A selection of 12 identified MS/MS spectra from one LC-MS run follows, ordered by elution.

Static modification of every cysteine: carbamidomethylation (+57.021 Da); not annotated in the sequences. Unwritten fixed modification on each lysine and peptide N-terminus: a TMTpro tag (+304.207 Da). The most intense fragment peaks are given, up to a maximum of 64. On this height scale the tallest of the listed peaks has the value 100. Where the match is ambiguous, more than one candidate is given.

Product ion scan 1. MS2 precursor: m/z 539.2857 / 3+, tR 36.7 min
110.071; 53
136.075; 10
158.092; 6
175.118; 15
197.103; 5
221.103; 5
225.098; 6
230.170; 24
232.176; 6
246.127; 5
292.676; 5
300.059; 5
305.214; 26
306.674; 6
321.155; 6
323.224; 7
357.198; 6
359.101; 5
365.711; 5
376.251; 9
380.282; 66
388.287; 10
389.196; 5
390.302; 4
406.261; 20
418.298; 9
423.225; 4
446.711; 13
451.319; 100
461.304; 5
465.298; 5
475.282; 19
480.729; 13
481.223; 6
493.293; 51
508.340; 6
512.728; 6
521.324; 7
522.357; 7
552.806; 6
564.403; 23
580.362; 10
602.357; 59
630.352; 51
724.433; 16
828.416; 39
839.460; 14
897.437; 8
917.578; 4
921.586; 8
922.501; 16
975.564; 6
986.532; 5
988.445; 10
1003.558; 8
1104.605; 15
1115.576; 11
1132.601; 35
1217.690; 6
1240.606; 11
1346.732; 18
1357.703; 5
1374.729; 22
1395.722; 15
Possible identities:
1. TSHM[+15.9949]DCIK (almost certain, 99%)
Modified residues: oxidation on M4 | Backbone bonds with an ion: 7 of 7
Fragment annotation:
451.319 y1
602.357 a3
110.071 imm(H)
630.352 b3
493.293 b2
828.416 b5-CH4SO
305.214 whole tag
564.403 y2
406.261 b1
475.282 b2-H2O
922.501 y5-CH4SO
724.433 y3
839.460 y4
446.711 b5++
988.445 b6-CH4SO
306.674 b3-H2O++
225.098 internal-SH
389.196 b4++
465.298 a2
197.103 internal-SH-CO

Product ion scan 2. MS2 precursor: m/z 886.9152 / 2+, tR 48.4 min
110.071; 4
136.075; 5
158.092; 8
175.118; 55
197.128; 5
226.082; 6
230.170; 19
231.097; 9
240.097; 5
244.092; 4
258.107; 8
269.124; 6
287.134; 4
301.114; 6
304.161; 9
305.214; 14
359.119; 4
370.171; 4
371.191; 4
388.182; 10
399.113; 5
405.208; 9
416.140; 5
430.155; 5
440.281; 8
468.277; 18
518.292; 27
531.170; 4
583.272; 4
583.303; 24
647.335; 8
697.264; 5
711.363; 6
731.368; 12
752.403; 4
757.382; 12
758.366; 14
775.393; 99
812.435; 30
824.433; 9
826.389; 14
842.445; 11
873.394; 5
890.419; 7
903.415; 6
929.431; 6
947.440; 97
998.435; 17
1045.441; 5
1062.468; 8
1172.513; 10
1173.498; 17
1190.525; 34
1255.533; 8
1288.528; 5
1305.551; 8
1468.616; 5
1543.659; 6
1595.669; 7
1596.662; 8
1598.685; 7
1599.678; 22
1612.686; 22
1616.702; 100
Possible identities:
1. YDQDGDQELTER (almost certain, 99%)
Modified residues: only the fixed ones | Backbone bonds with an ion: 11 of 11
Fragment annotation:
775.393 y6
947.440 y8
175.118 y1
1190.525 y10
518.292 y4
583.303 b2
468.277 b1
1173.498 y10-NH3
998.435 b6
826.389 b4
758.366 y6-NH3
305.214 whole tag
757.382 y6-H2O
1172.513 y10-H2O
388.182 y3-NH3
304.161 y2
405.208 y3
231.097 internal-TE
258.107 internal-QE
158.092 y1-NH3
1305.551 y11
647.335 y5
440.281 a1
1255.533 b8
1062.468 y9
890.419 y7
301.114 internal-QDG
929.431 y8-H2O
711.363 b3
416.140 internal-DQDG
240.097 internal-QE-H2O
1288.528 y11-NH3
873.394 y7-NH3
1045.441 y9-NH3
430.155 internal-GDQE
136.075 imm(Y)
287.134 y2-NH3
371.191 internal-QEL
244.092 internal-DQ
359.119 internal-DQD

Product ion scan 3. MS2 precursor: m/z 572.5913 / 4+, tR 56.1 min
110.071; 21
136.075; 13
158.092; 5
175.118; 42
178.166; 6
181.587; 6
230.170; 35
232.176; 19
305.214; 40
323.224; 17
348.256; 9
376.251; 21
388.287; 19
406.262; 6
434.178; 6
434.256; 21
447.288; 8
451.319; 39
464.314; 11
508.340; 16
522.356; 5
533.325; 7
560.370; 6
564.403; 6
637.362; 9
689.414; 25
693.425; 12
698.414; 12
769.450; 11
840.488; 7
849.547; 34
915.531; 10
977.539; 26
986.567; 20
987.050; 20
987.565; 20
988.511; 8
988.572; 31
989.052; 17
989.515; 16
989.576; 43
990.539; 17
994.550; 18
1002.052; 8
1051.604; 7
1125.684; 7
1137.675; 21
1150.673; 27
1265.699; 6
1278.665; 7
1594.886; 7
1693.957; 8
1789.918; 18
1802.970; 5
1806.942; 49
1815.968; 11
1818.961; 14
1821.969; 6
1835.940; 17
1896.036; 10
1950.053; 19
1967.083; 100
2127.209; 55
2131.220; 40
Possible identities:
1. EVGKDVSDEKLR (almost certain, 99%)
Modified residues: only the fixed ones | Backbone bonds with an ion: 7 of 11
Fragment annotation:
175.118 y1
305.214 whole tag
849.547 y4
1150.673 y7
434.256 b1
1137.675 b5
1051.604 y6
533.325 b2
1265.699 y8
406.262 a1
158.092 y1-NH3

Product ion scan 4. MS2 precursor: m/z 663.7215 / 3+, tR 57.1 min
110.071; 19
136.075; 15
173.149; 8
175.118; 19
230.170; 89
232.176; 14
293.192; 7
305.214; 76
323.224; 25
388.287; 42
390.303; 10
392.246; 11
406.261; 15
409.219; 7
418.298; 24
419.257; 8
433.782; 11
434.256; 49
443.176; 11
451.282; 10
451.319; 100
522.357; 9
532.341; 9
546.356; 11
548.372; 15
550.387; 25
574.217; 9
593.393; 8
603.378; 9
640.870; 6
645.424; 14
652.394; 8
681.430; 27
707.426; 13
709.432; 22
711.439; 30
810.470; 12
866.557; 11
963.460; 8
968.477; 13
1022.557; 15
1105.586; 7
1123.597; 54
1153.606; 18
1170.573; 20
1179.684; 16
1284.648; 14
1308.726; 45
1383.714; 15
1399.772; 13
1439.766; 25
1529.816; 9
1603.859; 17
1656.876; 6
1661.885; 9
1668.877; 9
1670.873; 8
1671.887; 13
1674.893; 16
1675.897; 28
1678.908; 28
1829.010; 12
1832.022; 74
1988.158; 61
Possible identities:
1. EKPSEEMVK (almost certain, 99%)
Modified residues: only the fixed ones | Backbone bonds with an ion: 6 of 8
Fragment annotation:
451.319 y1
305.214 whole tag
1123.597 y7
434.256 b1
1308.726 b6
681.430 y3
1439.766 b7
550.387 y2
1179.684 b5
406.261 a1
810.470 y4
866.557 b2
433.782 b2++
443.176 internal-PSEE
574.217 internal-PSEEM
1105.586 y7-H2O

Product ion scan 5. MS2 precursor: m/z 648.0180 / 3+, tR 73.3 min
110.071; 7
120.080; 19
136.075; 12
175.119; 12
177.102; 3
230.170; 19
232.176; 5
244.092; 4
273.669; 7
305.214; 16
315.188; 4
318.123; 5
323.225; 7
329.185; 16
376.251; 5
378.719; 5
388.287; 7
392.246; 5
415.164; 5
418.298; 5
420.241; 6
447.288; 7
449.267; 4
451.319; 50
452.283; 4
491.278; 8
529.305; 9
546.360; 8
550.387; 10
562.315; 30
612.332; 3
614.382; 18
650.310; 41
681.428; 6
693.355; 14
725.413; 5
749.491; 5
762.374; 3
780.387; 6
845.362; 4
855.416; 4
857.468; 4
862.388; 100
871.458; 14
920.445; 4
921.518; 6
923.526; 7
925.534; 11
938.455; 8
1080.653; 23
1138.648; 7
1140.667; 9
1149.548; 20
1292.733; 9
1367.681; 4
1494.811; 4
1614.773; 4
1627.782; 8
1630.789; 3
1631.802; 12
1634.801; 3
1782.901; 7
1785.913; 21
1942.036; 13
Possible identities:
1. DKLDPDMALCR (almost certain, 99%)
Modified residues: only the fixed ones | Backbone bonds with an ion: 5 of 10
Fragment annotation:
862.388 y7
650.310 y5
1080.653 b4
305.214 whole tag
1942.036 parent
175.119 y1
1292.733 b6
420.241 b1
318.123 y2-NH3
392.246 a1
415.164 internal-PDMA
845.362 y7-NH3
1494.811 b8

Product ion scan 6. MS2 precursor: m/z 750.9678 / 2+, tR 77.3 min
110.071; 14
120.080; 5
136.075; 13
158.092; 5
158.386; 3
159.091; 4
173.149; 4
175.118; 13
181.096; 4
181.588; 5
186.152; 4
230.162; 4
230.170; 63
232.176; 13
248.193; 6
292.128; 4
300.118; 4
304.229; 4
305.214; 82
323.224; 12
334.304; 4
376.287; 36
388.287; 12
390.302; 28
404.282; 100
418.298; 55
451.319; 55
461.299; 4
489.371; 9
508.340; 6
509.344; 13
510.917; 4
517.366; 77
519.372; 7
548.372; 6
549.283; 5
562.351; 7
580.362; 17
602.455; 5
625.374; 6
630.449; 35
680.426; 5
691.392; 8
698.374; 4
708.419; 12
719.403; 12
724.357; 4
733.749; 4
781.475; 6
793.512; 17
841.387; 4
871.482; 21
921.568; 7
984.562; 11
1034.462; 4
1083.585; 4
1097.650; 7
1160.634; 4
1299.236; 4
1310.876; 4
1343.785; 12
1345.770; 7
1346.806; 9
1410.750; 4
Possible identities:
1. VIIYQEK (almost certain, 99%)
Modified residues: only the fixed ones | Backbone bonds with an ion: 6 of 6
Fragment annotation:
404.282 b1
305.214 whole tag
517.366 b2
451.319 y1
376.287 a1
630.449 b3
871.482 y4
793.512 b4
580.362 y2
136.075 imm(Y)
708.419 y3
984.562 y5
489.371 a2
691.392 y3-NH3
921.568 b5
1097.650 y6
562.351 y2-H2O
602.455 a3
292.128 internal-YQ

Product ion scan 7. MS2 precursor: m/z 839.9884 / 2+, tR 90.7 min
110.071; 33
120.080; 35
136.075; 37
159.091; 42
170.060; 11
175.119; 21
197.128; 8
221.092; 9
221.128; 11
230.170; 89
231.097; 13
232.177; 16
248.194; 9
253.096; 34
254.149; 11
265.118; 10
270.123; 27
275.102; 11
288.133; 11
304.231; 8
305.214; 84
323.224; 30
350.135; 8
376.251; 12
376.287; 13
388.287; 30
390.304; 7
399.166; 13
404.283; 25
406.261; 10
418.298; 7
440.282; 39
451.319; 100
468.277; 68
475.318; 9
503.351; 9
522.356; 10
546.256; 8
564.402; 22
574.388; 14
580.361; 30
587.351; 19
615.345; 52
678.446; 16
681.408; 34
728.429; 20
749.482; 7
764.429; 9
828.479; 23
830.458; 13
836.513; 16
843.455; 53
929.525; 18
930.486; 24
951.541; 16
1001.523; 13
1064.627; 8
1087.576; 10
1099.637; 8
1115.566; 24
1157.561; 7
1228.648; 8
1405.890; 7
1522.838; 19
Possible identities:
1. YFIDSANLK (almost certain, 99%)
Modified residues: only the fixed ones | Backbone bonds with an ion: 8 of 8
Fragment annotation:
451.319 y1
305.214 whole tag
468.277 b1
843.455 b4
615.345 b2
440.282 a1
136.075 imm(Y)
120.080 imm(F)
930.486 b5
1115.566 b7
564.402 y2
728.429 b3
587.351 a2
678.446 y3
951.541 y6
836.513 y5
1001.523 b6
1087.576 a7
1064.627 y7
1228.648 b8
749.482 y4

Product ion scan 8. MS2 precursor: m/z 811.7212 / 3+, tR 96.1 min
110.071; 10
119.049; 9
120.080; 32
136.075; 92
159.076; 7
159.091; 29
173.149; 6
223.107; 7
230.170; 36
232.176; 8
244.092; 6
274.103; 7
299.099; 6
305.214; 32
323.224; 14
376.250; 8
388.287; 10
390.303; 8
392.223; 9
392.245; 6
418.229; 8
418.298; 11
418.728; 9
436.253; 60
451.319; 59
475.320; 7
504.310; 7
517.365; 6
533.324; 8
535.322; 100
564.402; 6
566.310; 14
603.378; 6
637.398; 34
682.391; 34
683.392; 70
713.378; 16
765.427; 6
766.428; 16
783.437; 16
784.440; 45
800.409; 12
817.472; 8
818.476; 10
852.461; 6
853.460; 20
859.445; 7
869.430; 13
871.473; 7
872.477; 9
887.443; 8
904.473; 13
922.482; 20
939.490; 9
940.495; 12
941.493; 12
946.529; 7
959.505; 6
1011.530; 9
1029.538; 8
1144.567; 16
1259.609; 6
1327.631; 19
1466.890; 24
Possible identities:
1. SSSFSSWDDGADSYWK (highly likely, 90%)
Modified residues: only the fixed ones | Backbone bonds with an ion: 7 of 15
Fragment annotation:
136.075 imm(Y)
451.319 y1
637.398 y2
305.214 whole tag
120.080 imm(F)
159.091 imm(W)
713.378 b4
783.437 y3-NH3
566.310 b3
869.430 b6-H2O
800.409 b5
392.223 y3-NH3++
887.443 b6
859.445 a6
274.103 internal-ADS
244.092 internal-DGA
392.245 b1

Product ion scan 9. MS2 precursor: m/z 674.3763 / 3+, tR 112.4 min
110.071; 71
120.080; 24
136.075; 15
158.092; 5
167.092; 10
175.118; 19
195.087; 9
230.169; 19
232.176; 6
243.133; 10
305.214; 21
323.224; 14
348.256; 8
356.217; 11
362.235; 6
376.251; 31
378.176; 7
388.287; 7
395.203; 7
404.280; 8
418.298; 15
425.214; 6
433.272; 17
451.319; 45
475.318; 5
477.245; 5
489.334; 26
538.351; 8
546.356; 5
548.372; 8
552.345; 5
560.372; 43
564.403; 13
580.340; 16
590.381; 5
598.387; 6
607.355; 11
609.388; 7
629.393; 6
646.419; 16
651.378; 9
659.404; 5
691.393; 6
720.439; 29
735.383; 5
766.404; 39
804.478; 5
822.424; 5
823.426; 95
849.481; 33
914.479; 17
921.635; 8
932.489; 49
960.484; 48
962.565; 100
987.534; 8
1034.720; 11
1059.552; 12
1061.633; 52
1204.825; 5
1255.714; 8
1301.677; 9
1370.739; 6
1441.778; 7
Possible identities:
1. GAFADGHVLELLVGYR (almost certain, 99%)
Modified residues: only the fixed ones | Backbone bonds with an ion: 13 of 15
Fragment annotation:
962.565 y8
823.426 b6
110.071 imm(H)
1061.633 y9
932.489 a7
960.484 b7
766.404 b5
849.481 y7
720.439 y6
120.080 imm(F)
305.214 whole tag
175.118 y1
433.272 b2
580.340 b3
136.075 imm(Y)
1059.552 b8
607.355 y5
356.217 internal-LEL
167.092 internal-GH-CO
243.133 internal-LE
651.378 b4
195.087 internal-GH
1301.677 b10
1255.714 y11
395.203 y3
378.176 y3-NH3
1441.778 y13
362.235 b1
1370.739 y12
477.245 y4-NH3
552.345 a3
158.092 y1-NH3

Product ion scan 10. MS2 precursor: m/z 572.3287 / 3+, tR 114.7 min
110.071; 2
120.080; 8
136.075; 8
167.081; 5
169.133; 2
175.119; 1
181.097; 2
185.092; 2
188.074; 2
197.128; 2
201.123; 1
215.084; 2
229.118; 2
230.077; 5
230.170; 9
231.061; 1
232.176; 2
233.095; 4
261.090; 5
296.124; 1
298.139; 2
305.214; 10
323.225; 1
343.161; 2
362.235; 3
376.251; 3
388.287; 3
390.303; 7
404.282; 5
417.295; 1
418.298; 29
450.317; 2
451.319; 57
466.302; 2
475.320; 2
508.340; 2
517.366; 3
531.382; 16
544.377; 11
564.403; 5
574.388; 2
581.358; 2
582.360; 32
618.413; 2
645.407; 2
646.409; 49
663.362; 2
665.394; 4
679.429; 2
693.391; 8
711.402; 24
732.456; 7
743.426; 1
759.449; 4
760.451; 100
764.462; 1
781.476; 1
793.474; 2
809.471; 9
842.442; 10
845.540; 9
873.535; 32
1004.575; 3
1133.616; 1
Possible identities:
1. ILDNLMEMK (almost certain, 99%)
Modified residues: only the fixed ones | Backbone bonds with an ion: 8 of 8
Fragment annotation:
760.451 b4
451.319 y1
646.409 b3
873.535 b5
582.360 y2
418.298 b1
711.402 y3
531.382 b2
305.214 whole tag
842.442 y4
845.540 a5
693.391 y3-H2O
732.456 a4
390.303 a1
261.090 internal-ME
230.077 internal-DN
233.095 internal-ME-CO
1004.575 b6
343.161 internal-LDN
229.118 internal-LD
618.413 a3
201.123 internal-LD-CO
743.426 b4-NH3
1133.616 b7

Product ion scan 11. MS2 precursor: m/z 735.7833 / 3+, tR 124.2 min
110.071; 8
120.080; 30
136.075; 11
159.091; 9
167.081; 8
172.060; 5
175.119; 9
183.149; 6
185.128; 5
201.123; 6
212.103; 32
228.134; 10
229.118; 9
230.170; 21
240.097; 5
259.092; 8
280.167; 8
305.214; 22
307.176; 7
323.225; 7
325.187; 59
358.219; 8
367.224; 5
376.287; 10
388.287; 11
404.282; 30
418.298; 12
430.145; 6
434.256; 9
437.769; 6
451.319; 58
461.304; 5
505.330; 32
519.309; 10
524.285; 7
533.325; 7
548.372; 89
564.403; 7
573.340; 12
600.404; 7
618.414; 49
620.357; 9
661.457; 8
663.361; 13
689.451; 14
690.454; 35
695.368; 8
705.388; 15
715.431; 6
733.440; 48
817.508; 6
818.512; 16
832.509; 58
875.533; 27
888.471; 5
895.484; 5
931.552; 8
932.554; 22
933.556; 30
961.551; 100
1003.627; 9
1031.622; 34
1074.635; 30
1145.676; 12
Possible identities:
1. EVSLVELALATNIPK (almost certain, 99%)
Modified residues: only the fixed ones | Backbone bonds with an ion: 11 of 14
Fragment annotation:
961.551 b6
548.372 y2
325.187 internal-NIP
832.509 b5
451.319 y1
733.440 b4
505.330 a2
1074.635 b7
933.556 a6
305.214 whole tag
1145.676 b8
620.357 b3
434.256 b1
661.457 y3
533.325 b2
715.431 b4-H2O

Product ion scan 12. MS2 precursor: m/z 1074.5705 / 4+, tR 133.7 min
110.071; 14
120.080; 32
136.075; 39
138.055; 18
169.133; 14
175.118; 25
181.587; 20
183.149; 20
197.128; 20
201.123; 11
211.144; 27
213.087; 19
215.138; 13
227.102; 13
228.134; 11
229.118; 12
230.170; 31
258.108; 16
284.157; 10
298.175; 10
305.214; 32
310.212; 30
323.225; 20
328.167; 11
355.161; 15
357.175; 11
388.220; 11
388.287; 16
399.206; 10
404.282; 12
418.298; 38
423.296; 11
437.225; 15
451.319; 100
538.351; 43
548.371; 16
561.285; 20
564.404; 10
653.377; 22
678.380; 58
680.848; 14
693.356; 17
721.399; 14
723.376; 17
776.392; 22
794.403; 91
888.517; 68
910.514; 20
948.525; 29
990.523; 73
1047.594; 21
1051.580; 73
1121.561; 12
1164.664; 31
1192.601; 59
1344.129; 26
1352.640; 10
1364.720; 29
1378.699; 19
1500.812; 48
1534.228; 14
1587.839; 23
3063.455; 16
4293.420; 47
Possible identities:
1. DCLTPVMAVSMLTLQEVPIVIMANPDLEGSLDSK (highly likely, 90%)
Modified residues: only the fixed ones | Backbone bonds with an ion: 11 of 33
Fragment annotation:
451.319 y1
794.403 b4
990.523 b6
1192.601 b8
538.351 y2
305.214 whole tag
310.212 internal-VPI
1364.720 y10
1587.839 y27++
653.377 y3
776.392 b4-H2O
910.514 y6
1378.699 b10
693.356 b3
1121.561 b7
423.296 internal-PIVI
357.175 internal-QEV
328.167 internal-PVM
399.206 internal-PVMA
298.175 internal-TPV

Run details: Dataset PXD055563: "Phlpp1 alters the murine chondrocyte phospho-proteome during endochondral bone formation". The sample analysed here came from Mus musculus. Sample conditions: material: chondrocytes; extract: total protein (unenriched); fraction: 02. enzyme=trypsin. Source instrument: Orbitrap Fusion Lumos.